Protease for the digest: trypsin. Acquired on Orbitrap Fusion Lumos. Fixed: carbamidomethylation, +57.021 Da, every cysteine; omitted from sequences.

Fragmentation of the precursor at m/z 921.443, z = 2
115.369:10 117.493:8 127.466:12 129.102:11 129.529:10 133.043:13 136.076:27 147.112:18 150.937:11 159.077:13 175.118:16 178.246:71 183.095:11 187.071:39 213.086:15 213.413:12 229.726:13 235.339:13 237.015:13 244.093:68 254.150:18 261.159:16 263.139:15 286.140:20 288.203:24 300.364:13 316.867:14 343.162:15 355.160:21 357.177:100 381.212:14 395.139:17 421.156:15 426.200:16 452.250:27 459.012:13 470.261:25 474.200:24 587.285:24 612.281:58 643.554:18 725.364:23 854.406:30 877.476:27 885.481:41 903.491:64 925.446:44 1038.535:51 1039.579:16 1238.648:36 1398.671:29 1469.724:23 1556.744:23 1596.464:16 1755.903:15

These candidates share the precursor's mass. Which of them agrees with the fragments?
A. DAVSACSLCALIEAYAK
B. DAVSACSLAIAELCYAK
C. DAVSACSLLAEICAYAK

C, peptide DAVSACSLLAEICAYAK. Matched b and y ions by option: 10 for A, 10 for B and 14 for C.

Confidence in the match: 99%
Annotated peaks: 129.102 (y1-18), 133.043 (immonium C(cam)), 136.076 (immonium Y), 147.112 (y1), 159.077 (a2), 187.071 (b2), 286.140 (b3), 355.160 (b4-18), 381.212 (y3), 395.139 (int(CAY)), 426.200 (b5-18), 452.250 (y4), 474.200 (int(AEIC)), 612.281 (y5), 725.364 (y6), 854.406 (y7), 925.446 (y8), 1038.535 (y9), 1238.648 (y11), 1398.671 (y12), 1469.724 (y13), 1556.744 (y14)